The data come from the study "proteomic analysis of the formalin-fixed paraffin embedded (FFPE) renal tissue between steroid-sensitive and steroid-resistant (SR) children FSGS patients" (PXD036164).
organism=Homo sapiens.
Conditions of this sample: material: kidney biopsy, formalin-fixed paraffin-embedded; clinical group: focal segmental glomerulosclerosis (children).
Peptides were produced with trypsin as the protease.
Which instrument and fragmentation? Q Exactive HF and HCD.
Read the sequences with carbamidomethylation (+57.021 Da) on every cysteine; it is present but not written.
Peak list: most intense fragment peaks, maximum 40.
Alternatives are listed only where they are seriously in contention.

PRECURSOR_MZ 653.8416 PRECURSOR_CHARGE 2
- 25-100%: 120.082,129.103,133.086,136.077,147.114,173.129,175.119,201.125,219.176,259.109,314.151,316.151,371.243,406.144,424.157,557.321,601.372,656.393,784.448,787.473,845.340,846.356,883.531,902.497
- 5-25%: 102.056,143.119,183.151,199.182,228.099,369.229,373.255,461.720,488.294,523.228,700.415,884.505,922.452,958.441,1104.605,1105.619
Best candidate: (fo)-FTM(ox)VQVWPVR
Chance of being right: 90%
Modified residues: formylation on the N-terminus and oxidation on M3
Chemical formula: C61H91N15O15S
Explained intensity: 45%
Protein: V-type proton ATPase catalytic subunit A (ATP6V1A, P38606)
Species: Homo sapiens
Ion assignments: Imm-F 120.082, y1 175.119, b2-H2O 259.109, y3 371.243, b3-H2O 406.144, b3 424.157, b4 523.228, y4 557.321, y5 656.393, y6 784.448, y7 883.531